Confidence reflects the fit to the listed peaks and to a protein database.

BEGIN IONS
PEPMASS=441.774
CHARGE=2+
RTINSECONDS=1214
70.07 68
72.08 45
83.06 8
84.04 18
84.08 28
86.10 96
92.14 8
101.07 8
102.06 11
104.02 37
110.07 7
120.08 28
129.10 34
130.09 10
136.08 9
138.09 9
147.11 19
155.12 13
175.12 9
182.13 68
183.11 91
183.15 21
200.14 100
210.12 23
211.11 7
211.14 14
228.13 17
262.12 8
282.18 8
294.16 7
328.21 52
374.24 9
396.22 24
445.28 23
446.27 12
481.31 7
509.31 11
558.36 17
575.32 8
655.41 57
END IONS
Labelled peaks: y1 +K at 147.11; y3 +NI at 374.24; y4 +A at 445.28; y5 +L at 558.36; y6 +P at 655.41; y6^2 at 328.21; b2 +QV at 228.13; b5 +PLA at 509.31; y1-H2O at 129.10; y1-NH3 at 130.09; b2-H2O at 210.12; b2-NH3 at 211.11; a1 at 101.07; a2 at 200.14; a5 at 481.31; internal PL-CO at 183.15; internal PL at 211.14; internal PLA at 282.18; internal PLAN at 396.22; imm P at 70.07; imm V at 72.08; imm Q-NH3 at 84.04; imm K-NH3 at 84.08; imm L/I at 86.10
Match: QVPLANIK
Chance of being right: 99%
Alternative assignments: none found
Modified residues: none
Chemical formula: C40H71N11O11
Share of listed intensity explained: 68%
Bonds covered: 5 of 7
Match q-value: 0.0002
Taxon: Roseburia intestinalis

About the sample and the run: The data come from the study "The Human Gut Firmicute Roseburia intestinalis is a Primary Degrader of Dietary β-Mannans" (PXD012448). The origin of the sample is Roseburia intestinalis L1-82. Sample details: strain: L1-82; genome: PRJNA30005; medium: YCFA with 0.5% acetylated galactoglucomannan; time: mid-exponential phase. The sample was digested using trypsin. Fragmentation by HCD; spectra measured on Q Exactive.